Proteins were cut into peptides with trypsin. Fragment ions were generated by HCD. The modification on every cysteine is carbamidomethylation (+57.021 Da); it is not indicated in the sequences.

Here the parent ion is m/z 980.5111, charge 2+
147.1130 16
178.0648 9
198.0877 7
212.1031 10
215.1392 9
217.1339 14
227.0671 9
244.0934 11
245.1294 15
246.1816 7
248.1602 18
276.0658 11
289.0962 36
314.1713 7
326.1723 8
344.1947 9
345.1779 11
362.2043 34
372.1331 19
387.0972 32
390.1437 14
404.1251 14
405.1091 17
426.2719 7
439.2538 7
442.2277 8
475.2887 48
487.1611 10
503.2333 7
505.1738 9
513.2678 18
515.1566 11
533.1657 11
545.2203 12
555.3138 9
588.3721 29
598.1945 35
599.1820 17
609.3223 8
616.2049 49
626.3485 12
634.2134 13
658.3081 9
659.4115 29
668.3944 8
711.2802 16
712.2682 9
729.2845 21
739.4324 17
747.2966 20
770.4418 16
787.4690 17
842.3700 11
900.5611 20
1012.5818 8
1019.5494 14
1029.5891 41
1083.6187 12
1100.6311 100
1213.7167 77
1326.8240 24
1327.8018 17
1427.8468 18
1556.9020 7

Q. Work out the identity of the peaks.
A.
- 147.1130: y1 +K
- 248.1602: y2 +T
- 362.2043: y3 +N
- 475.2887: y4 +L
- 588.3721: y5 +L
- 659.4115: y6 +A
- 787.4690: y7 +Q
- 900.5611: y8 +L
- 1029.5891: y9 +E
- 1100.6311: y10 +A
- 1213.7167: y11 +I
- 1427.8468: y13 +TL
- 405.1091: b3 +EDC
- 533.1657: b4 +Q
- 634.2134: b5 +T
- 747.2966: b6 +L
- 344.1947: y3-H2O
- 345.1779: y3-NH3
- 770.4418: y7-NH3
- 227.0671: b2-H2O
- 387.0972: b3-H2O
- 515.1566: b4-H2O
- 616.2049: b5-H2O
- 729.2845: b6-H2O
- 842.3700: b7-H2O
- 505.1738: a4
- 215.1392: int(TL)
- 276.0658: int(DC)
- 289.0962: int(CQ)
- 314.1713: int(IAE)
- 372.1331: int(CQT-H2O)
- 390.1437: int(CQT)
- 404.1251: int(DCQ)
- 426.2719: int(LQAL)
- 442.2277: int(AELQ)

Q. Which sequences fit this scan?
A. EDCQTLIAELQALLNTK (confident, 99%)

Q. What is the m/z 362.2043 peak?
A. Identity of m/z 362.2043: y3 - the last 3 residues (NTK), charge 1+.

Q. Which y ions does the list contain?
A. y1, y2, y3, y4, y5, y6, y7, y8, y9, y10, y11 and y13.

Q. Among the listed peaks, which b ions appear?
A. b3, b4, b5 and b6.

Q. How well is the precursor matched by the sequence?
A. The deviation from the calculated m/z of 980.5064 is +4.8 ppm.